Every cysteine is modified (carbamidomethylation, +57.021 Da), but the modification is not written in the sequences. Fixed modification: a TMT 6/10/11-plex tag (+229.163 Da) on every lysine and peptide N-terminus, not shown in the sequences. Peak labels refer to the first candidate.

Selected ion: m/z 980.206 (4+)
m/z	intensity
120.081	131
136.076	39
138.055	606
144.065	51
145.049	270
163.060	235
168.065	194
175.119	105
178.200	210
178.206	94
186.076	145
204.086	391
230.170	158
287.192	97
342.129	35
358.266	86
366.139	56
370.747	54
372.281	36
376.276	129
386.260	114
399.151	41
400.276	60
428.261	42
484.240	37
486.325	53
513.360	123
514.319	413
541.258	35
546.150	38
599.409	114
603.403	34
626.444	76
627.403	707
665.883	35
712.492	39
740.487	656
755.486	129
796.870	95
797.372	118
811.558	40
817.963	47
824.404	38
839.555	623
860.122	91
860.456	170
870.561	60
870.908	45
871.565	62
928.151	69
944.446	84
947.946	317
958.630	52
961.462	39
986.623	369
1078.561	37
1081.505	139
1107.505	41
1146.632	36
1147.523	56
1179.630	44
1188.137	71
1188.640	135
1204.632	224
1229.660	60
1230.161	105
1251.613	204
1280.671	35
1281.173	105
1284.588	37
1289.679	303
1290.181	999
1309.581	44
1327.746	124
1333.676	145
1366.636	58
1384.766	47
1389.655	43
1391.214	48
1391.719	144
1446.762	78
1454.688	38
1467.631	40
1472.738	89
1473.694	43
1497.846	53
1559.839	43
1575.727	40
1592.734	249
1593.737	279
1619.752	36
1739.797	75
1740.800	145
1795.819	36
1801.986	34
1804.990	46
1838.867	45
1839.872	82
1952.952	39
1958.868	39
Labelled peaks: [(175.119, "y1+ +R"), (1389.655, "y12+"), (287.192, "b1+ +G"), (386.260, "b2+ +V"), (514.319, "b3+ +Q"), (627.403, "b4+ +I"), (740.487, "b5+ +I"), (839.555, "b6+ +V"), (986.623, "b7+ +F"), (1327.746, "b10+ +PED"), (1384.766, "b11+ +G"), (1497.846, "b12+ +I"), (817.963, "b13++ +H"), (358.266, "a2+"), (486.325, "a3+"), (599.409, "a4+"), (712.492, "a5+"), (811.558, "a6+"), (958.630, "a7+"), (138.055, "HexNAc fragment"), (144.065, "HexNAc fragment"), (168.065, "HexNAc-2H2O"), (186.076, "HexNAc-H2O"), (204.086, "HexNAc"), (366.139, "HexHexNAc"), (860.122, "Y1+++"), (1188.137, "Y0++"), (1289.679, "Y1++"), (1391.214, "Y2++"), (342.129, "internal-PED"), (399.151, "internal-PEDG"), (120.081, "imm(F)"), (230.170, "tag ion"), (860.456, "Y1+++ isotope"), (1188.640, "Y0++ isotope"), (1290.181, "Y1++ isotope"), (1391.719, "Y2++ isotope")]
Putative IDs:
#1 GVQIIVFPEDGIHGFN[Glycan:HexNAc2Hex7]FTR via the M+2 peak, probability 0.90
Calculated monoisotopic mass: 3914.7922 Da
Explained intensity: 58%
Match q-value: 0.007
Protein: Biotinidase (Btd, Q8CIF4)
Order not fixed by the main ion series: P8-D10, G14-T18

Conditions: Taxonomy: Mus musculus. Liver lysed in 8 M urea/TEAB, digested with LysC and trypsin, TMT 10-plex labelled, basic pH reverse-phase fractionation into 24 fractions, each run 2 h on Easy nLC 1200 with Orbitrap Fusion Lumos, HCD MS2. Sample details: run type: fraction series; material: liver; genotype: Hlcs floxed; time: 24 h fasted; tmt mix: eGFP-injected control and iCre-injected Hlcs liver knockout; fraction: 8. Digestion: trypsin. The peptide ions were fragmented by HCD; the mass spectrometer was Orbitrap Fusion Lumos.